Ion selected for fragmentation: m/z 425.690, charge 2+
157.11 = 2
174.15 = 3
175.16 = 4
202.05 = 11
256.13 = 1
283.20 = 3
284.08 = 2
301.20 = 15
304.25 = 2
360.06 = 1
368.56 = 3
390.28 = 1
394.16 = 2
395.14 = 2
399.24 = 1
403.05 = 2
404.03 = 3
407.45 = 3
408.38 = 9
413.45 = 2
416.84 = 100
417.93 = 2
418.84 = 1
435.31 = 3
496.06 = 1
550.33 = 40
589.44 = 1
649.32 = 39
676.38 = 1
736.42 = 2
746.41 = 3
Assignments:
m/z 416.84: prec-H2O++
m/z 550.33: y4+
m/z 649.32: y5+
m/z 301.20: b3+
m/z 202.05: b2+
m/z 175.16: y1+
m/z 435.31: y3+
m/z 174.15: a2+
m/z 283.20: b3-H2O+
m/z 736.42: y6+
m/z 304.25: y2+
m/z 676.38: b6+
Hits:
  NSVDMER	0.99
PTMs: none
Elemental formula: C32H55N11O14S
Residues the ladder does not order: none

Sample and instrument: Sampled organism(s): Magallana gigas. Experimental condition: material: gill mitochondria. The protease used was trypsin. These are CID spectra. Expect fragment mass errors of up to 0.5 m/z.